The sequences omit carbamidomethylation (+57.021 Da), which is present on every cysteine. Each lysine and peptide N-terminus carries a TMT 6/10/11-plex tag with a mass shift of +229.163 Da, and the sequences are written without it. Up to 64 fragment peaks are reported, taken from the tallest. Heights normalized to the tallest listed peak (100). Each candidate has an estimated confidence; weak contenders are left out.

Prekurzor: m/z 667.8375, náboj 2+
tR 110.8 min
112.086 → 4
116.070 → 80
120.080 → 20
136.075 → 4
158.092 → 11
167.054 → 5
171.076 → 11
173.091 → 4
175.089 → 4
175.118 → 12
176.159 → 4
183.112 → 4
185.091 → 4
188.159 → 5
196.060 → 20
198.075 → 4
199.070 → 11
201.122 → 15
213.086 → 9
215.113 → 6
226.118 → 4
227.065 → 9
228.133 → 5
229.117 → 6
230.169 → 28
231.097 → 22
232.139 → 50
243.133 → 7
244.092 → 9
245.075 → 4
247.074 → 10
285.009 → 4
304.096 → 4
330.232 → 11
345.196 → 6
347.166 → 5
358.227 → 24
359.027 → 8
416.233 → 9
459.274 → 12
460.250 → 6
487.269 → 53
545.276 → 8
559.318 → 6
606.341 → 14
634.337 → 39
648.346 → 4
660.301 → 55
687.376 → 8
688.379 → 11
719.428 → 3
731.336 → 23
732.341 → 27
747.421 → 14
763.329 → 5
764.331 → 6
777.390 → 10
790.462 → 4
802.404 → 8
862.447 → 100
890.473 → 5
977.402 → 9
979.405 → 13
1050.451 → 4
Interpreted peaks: {"y1": 116.070, "y2": 231.097, "b1": 358.227, "b2": 487.269, "b3": 634.337, "b4": 747.421, "b5": 862.447, "y2-H2O": 213.086, "a1": 330.232, "a2": 459.274, "a3": 606.341, "a4": 719.428, "internal LD-CO": 201.122, "internal ED-H2O": 227.065, "internal LD": 229.117, "internal IE": 243.133, "internal ED": 245.075, "imm. F": 120.080, "cleaved tag": 230.169}
Best candidate: QEFLDIEDP (prob. 99%)
Modified residues: only the fixed ones | Chemical formula: C57[13C]4H92N11[15N]O21 | Calculated monoisotopic mass: 1333.6605 Da | Precursor error: -0.0 ppm | Share of listed intensity explained: 52% | Bonds covered: 7 of 8

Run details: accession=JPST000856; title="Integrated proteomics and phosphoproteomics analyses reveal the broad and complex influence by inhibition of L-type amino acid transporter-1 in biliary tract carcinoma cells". The biological material was derived from Homo sapiens. Conditions of this sample: strain: KKU-100; material: biliary tract cancer cells; extract: whole proteome. Cleaved with trypsin. MS used: Q Exactive.